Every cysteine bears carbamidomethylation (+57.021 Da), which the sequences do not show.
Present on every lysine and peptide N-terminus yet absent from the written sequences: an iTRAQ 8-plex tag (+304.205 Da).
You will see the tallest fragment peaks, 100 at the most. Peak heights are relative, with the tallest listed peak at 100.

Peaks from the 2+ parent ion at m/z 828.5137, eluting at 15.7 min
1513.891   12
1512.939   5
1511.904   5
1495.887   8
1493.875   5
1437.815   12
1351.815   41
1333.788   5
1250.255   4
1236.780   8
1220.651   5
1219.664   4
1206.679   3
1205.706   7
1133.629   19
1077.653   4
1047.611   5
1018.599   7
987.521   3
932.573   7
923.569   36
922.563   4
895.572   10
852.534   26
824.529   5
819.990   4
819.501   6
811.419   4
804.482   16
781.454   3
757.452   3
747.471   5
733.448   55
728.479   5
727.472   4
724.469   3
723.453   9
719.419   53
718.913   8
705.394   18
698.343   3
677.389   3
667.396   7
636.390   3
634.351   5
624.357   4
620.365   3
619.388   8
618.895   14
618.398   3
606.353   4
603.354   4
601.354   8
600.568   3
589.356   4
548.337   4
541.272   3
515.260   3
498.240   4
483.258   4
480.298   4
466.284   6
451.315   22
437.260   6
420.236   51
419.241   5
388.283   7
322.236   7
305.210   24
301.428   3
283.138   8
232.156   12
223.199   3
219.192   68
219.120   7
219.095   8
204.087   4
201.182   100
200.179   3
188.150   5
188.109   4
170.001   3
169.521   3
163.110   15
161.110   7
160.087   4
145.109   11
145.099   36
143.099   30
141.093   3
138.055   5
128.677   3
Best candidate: DKAPGQK - almost certain
PTMs: only the fixed ones; Precursor mass error: -0.4 ppm; Protein: Talin-1 (C7M84_017128, A0A423SL60); Organism: Penaeus vannamei; Residues the ladder does not order: none
Marked peaks: 451.315 = y1; 636.390 = y3; 733.448 = y4; 804.482 = y5; 1236.780 = y6; 618.895 = y6^2; 420.236 = b1; 852.534 = b2; 923.569 = b3; 1077.653 = b5; 1205.706 = b6; 603.354 = b6^2; 824.529 = a2; 895.572 = a3; 819.501 = precursor-H2O^2; 819.990 = precursor-NH3^2; 283.138 = int(PGQ); 305.210 = cleaved tag

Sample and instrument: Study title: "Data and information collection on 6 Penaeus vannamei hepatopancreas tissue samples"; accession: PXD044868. The sample was taken from Penaeus vannamei. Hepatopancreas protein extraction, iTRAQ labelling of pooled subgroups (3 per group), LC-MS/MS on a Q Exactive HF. Sample details: material: hepatopancreas; treatment: white spot syndrome virus infection; time: 12 h post infection. For digestion, trypsin was used. Acquisition instrument: Q Exactive HF.